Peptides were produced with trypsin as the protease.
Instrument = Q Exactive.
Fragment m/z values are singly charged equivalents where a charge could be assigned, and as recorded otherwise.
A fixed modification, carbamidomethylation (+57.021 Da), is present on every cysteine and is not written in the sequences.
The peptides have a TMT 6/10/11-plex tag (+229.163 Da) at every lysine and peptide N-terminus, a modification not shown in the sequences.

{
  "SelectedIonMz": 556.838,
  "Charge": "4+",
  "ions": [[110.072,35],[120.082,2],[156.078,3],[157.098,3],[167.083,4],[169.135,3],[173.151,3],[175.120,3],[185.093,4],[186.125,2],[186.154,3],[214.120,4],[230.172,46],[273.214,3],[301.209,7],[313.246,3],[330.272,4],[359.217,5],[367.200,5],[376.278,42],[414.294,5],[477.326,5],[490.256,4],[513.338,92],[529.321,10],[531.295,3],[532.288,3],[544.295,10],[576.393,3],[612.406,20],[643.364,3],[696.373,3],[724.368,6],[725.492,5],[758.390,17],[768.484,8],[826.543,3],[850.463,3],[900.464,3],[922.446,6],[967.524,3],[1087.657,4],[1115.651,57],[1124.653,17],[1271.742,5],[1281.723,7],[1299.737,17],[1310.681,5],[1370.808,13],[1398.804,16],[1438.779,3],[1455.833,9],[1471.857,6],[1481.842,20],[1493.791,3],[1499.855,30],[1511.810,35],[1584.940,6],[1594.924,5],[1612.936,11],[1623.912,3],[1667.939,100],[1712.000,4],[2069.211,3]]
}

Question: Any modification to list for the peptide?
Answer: No.

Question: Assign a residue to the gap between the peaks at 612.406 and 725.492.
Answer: The gap comes to 113.086. The residue that fits is leucine or isoleucine (L/I), residue mass 113.084.

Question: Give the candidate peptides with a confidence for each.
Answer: {"AIDNDKPSVTLVHK": "99%"}

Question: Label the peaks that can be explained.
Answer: imm(H) 110.072 | internal PS-28 157.098 | internal PS-18 167.083 | internal PS 185.093 | tag ion 230.172 | a1 273.214 | b1 301.209 | y1 376.278 | b2 414.294 | y2 513.338 | b3 529.321 | y3 612.406 | b4 643.364 | y4 725.492 | b5 758.390 | y5 826.543 | a6 1087.657 | b6 1115.651 | a8 1271.742 | b8-18 1281.723 | b8 1299.737 | a9 1370.808 | b9 1398.804 | a10 1471.857 | b10-18 1481.842 | b10 1499.855 | a11 1584.940 | b11-18 1594.924 | b11 1612.936 | b12 1712.000